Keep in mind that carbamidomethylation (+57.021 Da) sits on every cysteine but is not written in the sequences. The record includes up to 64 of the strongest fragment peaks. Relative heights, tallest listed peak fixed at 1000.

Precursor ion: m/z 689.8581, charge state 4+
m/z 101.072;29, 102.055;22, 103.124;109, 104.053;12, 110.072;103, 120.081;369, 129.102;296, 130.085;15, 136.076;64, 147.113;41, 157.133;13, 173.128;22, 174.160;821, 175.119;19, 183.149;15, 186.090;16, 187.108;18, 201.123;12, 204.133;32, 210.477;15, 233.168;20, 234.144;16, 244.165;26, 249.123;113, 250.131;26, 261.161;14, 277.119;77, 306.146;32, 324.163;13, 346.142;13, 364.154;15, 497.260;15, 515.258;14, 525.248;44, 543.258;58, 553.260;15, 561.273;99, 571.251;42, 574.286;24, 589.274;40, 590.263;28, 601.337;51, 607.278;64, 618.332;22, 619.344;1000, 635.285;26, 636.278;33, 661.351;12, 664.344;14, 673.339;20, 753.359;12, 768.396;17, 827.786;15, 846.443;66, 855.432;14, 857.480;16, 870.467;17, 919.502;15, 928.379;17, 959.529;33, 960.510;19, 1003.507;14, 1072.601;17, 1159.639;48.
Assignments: imm(F) (120.081); y1-H2O (129.102); a2 (249.123); imm(H) (110.072); b2 (277.119); y8 (846.443); y11 (1159.639); y1 (147.113); y9 (959.529); int(SAF) (306.146); y2 (204.133); imm(Q) (101.072); imm(E) (102.055); y2-NH3 (187.108); y10 (1072.601); y14-NH3++ (768.396); y24+++ (870.467); y1-NH3 (130.085); y17++ (919.502); b3 (364.154); b3-H2O (346.142)
Shortlist: {"FESAFLSHVVSQHQSLLGNIRSDGK": 0.90}
Modified residues: none; Calculated mass: 2755.4042 Da; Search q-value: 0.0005; Neutral mass: 2755.403 Da; Stretches of unproven order: A4-H8, V9-Q14, G18-D23

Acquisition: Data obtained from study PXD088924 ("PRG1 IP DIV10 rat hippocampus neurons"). Organism: Rattus norvegicus. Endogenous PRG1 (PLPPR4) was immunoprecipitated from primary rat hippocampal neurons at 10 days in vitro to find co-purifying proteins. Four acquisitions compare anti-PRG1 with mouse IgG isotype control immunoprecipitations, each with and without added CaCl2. Sample conditions: material: primary hippocampal neurons, immunoprecipitate; time: 10 days in vitro. Digested with trypsin. Acquired on Q Exactive HF-X. Peaks come from MaxQuant's processed lists, in which most multiply charged fragments are given as 1+.